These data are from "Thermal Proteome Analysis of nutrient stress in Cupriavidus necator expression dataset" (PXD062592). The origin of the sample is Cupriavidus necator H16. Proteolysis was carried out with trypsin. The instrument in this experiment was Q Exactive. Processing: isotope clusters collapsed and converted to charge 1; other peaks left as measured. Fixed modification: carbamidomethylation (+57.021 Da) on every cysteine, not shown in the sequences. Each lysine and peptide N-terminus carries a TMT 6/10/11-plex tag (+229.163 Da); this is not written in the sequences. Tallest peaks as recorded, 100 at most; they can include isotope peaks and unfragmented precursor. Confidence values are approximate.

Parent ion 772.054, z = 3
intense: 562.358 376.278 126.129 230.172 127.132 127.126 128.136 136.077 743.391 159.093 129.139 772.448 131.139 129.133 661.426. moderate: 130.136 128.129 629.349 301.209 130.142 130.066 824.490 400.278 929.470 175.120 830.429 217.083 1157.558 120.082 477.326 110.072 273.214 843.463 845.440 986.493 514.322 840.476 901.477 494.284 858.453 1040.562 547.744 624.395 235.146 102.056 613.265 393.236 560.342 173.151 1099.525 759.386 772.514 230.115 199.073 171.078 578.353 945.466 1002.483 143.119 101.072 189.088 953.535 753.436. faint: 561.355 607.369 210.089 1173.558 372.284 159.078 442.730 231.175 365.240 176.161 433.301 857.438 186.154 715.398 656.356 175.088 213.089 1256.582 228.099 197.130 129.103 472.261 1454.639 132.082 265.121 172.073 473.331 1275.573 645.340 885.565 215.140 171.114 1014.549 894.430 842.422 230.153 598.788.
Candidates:
1. AVNDNW[Oxidation]GNGTSEYVWK	0.35
Measured neutral mass: 2313.140 Da
Annotation: 376.28 is y1 +K | 562.36 is y2 +W | 661.43 is y3 +V | 824.49 is y4 +Y | 953.54 is y5 +E | 1040.56 is y6 +S | 301.21 is b1 +A | 400.28 is b2 +V | 514.32 is b3 +N | 629.35 is b4 +D | 743.39 is b5 +N | 945.47 is b6 +W[Oxidation] | 1002.48 is b7 +G | 1173.56 is b9 +NG | 1256.58 is b10-H2O | 273.21 is a1 | 372.28 is a2 | 715.40 is a5 | 159.08 is int GT | 171.08 is int TS-H2O | 172.07 is int GN | 189.09 is int TS | 199.07 is int SE-H2O | 217.08 is int SE | 102.06 is immonium E | 136.08 is immonium Y | 159.09 is immonium W | 230.17 is tag ion | 126.13 is tag reporter | 127.13 is tag reporter | 127.13 is tag reporter | 128.13 is tag reporter | 128.14 is tag reporter | 129.13 is tag reporter | 129.14 is tag reporter | 130.14 is tag reporter | 130.14 is tag reporter | 131.14 is tag reporter | 231.18 is tag ion isotope